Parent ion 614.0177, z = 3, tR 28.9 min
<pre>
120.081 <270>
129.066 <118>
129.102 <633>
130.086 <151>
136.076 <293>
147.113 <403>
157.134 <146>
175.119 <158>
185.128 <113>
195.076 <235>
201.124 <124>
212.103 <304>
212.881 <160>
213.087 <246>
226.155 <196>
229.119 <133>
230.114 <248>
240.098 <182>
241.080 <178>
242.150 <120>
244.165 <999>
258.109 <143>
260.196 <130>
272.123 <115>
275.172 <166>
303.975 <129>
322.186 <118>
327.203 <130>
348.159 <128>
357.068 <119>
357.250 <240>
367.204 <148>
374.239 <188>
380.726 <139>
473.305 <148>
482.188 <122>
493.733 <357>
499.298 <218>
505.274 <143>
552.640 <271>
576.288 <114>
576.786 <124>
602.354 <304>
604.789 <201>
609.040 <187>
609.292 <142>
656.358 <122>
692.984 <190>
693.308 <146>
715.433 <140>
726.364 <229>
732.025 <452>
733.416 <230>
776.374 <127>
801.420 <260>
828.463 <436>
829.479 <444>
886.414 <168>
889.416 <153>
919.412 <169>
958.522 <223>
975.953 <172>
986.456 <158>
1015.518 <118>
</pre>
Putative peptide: LAPLRPAPQYPHQVPR (fairly confident, 90%)
Theoretical neutral mass: 1839.0268 Da
Error: +2.4 ppm
Share of listed intensity explained: 15%
Backbone bonds with an ion: 4 of 15
Organism: Homo sapiens
Neutral mass: 1839.031 Da
Matched peaks: 136.076 [Imm-Y], 157.134 [a2], 175.119 [y1], 185.128 [b2], 367.204 [y6 2+], 499.298 [y4], 552.640 [y14 3+], 733.416 [y6], 828.463 [y14 2+]

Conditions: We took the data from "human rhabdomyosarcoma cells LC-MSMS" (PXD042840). The sample was prepared from Homo sapiens. Recorded for this sample: strain: RD cell line; EV-A71 strain H; material: cells; medium: DMEM with 2% FBS; treatment: EV-A71 infection + vehicle (PBS); dose: MOI 0.01; time: 24 h. Digested with trypsin. Fragmentation: HCD; instrument: Q Exactive HF.